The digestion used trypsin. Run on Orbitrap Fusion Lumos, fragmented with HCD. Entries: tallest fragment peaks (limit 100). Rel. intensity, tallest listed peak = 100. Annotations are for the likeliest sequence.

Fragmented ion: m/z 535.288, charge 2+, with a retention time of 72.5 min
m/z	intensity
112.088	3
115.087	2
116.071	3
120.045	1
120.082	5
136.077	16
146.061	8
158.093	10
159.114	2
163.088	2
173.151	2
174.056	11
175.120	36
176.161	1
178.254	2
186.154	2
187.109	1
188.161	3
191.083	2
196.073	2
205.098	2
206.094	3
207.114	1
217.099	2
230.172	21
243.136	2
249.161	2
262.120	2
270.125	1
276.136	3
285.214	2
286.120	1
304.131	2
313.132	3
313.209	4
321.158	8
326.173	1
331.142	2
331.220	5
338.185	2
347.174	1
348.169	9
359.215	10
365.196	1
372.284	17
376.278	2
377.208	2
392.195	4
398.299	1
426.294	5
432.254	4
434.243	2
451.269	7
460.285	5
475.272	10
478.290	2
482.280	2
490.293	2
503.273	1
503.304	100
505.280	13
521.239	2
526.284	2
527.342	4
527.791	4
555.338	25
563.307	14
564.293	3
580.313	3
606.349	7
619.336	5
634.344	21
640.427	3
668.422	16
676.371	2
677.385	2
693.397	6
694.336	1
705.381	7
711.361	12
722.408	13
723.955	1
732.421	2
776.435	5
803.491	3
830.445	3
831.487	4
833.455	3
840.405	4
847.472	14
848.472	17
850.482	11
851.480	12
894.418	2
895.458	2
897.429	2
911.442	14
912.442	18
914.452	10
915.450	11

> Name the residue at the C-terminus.
It is arginine (R).

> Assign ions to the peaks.
  175.120 y1 +R
  365.196 y2 +W(+3.99)
  564.293 y5 +GAA
  711.361 y6 +F
  359.215 b1 +(+229.16)-E
  563.307 b3 +FG
  634.344 b4 +A
  705.381 b5 +A
  895.458 b6 +W(+3.99)
  158.093 y1-17
  348.169 y2-17
  694.336 y6-17
  331.220 a1
  478.290 a2
  606.349 a4
  677.385 a5
  526.284 p-18^2+
  276.136 internal FGA
  347.174 internal FGAA
  112.088 immonium R-17
  120.082 immonium F
  230.172 cleaved tag

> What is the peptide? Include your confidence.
{"(+229.16)-EFGAAW(+3.99)R": "90%"}

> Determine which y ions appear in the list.
y1, y2, y5 and y6.

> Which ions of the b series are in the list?
b1, b3, b4, b5 and b6.

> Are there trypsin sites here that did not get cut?
None.

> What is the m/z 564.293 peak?
Assignment for m/z 564.293: y5, i.e. the last 5 residues (GAAWR), charge 1+.